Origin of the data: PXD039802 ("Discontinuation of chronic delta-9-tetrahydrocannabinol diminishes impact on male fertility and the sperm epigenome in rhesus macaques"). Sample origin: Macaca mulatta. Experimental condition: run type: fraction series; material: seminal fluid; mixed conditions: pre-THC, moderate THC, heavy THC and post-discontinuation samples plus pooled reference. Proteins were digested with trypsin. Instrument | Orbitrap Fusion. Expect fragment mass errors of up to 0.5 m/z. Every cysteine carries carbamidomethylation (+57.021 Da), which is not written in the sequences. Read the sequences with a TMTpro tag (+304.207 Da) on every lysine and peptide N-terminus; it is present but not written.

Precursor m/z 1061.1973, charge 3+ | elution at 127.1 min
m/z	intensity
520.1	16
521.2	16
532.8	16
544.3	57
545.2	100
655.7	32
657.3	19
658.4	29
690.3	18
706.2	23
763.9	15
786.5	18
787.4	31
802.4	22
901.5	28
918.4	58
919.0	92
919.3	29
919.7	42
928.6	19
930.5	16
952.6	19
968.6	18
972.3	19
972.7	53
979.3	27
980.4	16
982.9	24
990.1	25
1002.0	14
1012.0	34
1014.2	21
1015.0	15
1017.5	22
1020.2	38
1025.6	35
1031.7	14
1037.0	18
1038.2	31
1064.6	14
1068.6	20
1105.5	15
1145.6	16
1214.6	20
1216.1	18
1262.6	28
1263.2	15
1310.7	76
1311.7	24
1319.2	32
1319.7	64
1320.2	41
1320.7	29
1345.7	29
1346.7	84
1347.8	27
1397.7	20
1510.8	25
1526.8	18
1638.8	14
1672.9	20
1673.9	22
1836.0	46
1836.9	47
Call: EIMASEVFVSFQ[+0.9840]YPEFSVELPNTGR [very weak, 35%]
Fragment matches: 532.8 = b7^2+ | 544.3 = y5 | 657.3 = y6 | 786.5 = y7 | 919.0 = b13^2+ | 972.7 = y9 | 1064.6 = b7 | 1105.5 = b16^2+ | 1263.2 = b19^2+ | 1310.7 = b9 | 1311.7 = b9 M+1 | 1319.7 = b20^2+ | 1345.7 = y12 | 1397.7 = b10 | 1526.8 = b11-H2O